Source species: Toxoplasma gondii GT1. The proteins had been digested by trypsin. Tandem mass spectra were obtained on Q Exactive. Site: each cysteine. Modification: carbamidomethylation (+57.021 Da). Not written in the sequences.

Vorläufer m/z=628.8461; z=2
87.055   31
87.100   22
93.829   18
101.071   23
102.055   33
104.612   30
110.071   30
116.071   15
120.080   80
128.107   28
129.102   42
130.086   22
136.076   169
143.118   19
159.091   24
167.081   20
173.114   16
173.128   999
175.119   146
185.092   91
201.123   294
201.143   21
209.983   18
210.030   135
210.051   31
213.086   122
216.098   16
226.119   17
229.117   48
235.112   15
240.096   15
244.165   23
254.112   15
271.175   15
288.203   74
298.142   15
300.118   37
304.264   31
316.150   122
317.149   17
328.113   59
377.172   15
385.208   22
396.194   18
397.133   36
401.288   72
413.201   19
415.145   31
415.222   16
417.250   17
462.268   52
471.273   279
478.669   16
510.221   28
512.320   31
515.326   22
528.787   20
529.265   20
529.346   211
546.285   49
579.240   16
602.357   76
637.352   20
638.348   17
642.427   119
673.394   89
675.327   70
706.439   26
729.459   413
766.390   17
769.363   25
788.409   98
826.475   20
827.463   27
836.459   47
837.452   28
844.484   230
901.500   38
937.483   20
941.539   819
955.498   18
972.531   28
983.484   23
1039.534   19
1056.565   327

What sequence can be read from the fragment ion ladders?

Precursor m/z = 628.8461, charge = 2+, neutral mass = 1255.678 Da.

y fragments, read from the C-terminus, starting with one water and one proton (19.018):
y1 175.119: +156.101 = R
y2 288.203: +113.084 = L/I
y3 401.288: +113.085 = L/I
y4 529.346: +128.058 = Q
y5 642.427: +113.081 = L/I
y6 729.459: +87.032 = S
y7 844.484: +115.025 = D
y8 941.539: +97.055 = P
y9 1056.565: +115.026 = D
From the final y ion to the full peptide (MH+): 200.12 = a gap that fits L/I + S, or T + V (order open)

b series | from N-terminus | start H+ (1.007):
b2 201.123: +200.116 = a gap that fits L/I + S, or T + V (order open)
b3 316.150: +115.027 = D
b4 413.201: +97.051 = P

Result: [200.116 Da]DPDSLQLLR, incomplete where a mass is shown. Read L as L or I.

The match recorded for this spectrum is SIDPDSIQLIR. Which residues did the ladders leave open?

SI accounts for the 200.116 gap (calc. 200.116).
Calculated mass 1255.677 Da; observed 1255.678 Da.

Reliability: 99%
Identified fragments: a2 (173.128); y8 (941.539); y6 (729.459); y9 (1056.565); b2 (201.123); y8(2+) (471.273); y7 (844.484); y4 (529.346); y1 (175.119); internal-DP (213.086); b3 (316.150); y5 (642.427); internal-DP-CO (185.092); y2 (288.203); y3 (401.288); internal-DPD (328.113); y8-H2O(2+) (462.268); internal-ID (229.117); internal-PDS (300.118); internal-DPDS (415.145); y4-NH3 (512.320); b5-H2O (510.221); y7-NH3 (827.463); immonium Q (101.071); a4 (385.208); y7-H2O (826.475); y9(2+) (528.787); b4 (413.201); y9-NH3 (1039.534); b3-H2O (298.142); y2-NH3 (271.175)